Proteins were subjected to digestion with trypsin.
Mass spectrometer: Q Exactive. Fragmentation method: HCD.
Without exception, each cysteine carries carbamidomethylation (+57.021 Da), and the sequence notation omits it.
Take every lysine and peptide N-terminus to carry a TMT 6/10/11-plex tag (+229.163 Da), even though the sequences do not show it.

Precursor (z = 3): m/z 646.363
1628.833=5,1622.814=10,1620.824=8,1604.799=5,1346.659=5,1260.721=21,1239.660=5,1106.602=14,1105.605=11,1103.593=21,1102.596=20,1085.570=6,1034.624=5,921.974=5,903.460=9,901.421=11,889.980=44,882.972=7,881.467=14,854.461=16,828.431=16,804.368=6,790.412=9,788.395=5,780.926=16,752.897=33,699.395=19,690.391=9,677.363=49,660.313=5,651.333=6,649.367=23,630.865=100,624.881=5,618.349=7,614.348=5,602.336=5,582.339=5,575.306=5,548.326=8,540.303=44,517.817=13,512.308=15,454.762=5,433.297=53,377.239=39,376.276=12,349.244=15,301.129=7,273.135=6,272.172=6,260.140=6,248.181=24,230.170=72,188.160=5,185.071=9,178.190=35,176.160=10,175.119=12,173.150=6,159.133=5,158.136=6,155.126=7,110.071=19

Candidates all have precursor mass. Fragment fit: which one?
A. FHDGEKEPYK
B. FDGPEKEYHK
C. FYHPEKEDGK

C
Per candidate, the matched b and y ions number 3 for A, 3 for B and 15 for C.

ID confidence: secure
Fragment ions: y1 = 376.276, y2 = 433.297, y3 = 548.326, y5 = 1034.624, y5++ = 517.817, y6++ = 582.339, y8++ = 699.395, y9++ = 780.926, b1 = 377.239, b2 = 540.303, b3 = 677.363, b5 = 903.460, b6 = 1260.721, b6++ = 630.865, b8++ = 752.897, y8-H2O++ = 690.391, a1 = 349.244, a2 = 512.308, a3 = 649.367, internal-YH-CO = 273.135, internal-YH = 301.129, internal-KED = 602.336, internal-PEKED = 828.431, Imm-H = 110.071, tag ion = 230.170